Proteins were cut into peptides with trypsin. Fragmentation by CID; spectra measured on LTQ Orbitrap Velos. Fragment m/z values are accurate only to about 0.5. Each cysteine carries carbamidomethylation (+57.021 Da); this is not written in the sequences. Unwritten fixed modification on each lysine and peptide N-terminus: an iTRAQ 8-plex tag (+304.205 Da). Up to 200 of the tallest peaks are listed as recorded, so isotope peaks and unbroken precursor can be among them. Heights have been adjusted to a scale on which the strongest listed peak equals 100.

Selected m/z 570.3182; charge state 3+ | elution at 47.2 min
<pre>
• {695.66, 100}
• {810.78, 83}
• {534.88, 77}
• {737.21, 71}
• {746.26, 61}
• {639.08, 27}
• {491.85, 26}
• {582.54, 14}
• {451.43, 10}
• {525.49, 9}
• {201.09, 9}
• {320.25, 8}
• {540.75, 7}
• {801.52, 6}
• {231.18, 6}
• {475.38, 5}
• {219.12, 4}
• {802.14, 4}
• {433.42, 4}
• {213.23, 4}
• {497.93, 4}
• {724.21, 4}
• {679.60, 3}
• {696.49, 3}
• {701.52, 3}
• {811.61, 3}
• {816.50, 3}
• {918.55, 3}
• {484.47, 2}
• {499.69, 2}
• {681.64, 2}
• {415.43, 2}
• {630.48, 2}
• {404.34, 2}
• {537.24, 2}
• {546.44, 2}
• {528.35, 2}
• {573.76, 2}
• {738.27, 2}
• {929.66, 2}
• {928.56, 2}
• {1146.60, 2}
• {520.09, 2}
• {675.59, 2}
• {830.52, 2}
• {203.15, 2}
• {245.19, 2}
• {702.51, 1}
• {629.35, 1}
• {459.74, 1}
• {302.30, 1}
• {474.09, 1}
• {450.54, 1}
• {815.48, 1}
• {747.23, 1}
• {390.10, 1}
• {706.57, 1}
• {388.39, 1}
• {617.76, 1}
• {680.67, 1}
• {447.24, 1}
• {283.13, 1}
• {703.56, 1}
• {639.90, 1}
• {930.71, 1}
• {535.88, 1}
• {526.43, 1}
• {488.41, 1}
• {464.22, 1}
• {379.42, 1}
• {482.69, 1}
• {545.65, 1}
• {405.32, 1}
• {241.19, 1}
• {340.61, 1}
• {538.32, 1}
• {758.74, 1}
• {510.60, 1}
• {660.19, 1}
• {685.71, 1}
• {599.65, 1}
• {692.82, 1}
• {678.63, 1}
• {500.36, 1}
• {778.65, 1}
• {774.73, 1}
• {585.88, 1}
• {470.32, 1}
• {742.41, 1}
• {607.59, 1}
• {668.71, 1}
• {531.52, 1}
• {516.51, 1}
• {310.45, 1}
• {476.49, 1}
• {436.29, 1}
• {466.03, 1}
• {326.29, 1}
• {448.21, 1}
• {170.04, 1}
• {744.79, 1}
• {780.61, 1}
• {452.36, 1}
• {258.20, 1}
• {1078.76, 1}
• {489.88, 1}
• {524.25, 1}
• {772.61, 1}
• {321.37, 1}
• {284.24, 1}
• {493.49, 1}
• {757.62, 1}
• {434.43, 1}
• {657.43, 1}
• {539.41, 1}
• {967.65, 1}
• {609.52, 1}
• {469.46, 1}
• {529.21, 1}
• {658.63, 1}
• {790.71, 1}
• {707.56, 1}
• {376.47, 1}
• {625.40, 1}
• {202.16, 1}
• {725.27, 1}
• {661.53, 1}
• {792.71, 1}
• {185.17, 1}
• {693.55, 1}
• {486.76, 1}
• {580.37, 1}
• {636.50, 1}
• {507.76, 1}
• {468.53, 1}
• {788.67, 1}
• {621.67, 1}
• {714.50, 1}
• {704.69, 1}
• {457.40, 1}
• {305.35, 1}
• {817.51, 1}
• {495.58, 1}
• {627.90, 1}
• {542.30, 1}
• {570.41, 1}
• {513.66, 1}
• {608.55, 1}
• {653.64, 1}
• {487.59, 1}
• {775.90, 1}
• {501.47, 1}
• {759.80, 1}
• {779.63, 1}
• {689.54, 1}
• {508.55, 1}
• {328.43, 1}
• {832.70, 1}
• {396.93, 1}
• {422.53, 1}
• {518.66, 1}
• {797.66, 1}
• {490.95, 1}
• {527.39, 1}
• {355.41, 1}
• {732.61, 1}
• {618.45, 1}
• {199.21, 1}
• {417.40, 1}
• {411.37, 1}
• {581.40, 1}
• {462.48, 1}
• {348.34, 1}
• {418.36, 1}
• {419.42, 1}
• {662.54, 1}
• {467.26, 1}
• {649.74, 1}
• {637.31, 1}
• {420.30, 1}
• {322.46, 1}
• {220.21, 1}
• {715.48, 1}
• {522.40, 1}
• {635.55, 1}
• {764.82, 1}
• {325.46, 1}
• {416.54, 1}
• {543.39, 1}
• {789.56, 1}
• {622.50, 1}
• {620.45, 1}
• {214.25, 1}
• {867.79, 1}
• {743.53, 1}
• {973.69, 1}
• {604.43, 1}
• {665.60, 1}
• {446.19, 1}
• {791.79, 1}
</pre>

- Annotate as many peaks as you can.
  219.12: y2 +EA, 320.25: y3 +T, 433.42: y4 +L, 475.38: b2 +VA, 701.52: b4 +PE, 484.47: b6^2+ +EH, 582.54: b8^2+ +PV, 639.08: b9^2+ +L, 695.66: b10^2+ +L, 746.26: b11^2+ +T, 810.78: b12^2+ +E, 201.09: y2-H2O, 415.43: y4-H2O, 737.21: b11-H2O^2+, 801.52: b12-H2O^2+, 416.54: y4-H2O isotope, 434.43: y4 isotope, 476.49: b2 isotope, 702.51: b4 isotope

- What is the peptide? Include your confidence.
  VAPEEHPVLLTEA
Reliability: 99%
Next best: none close

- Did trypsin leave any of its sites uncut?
  Zero missed sites.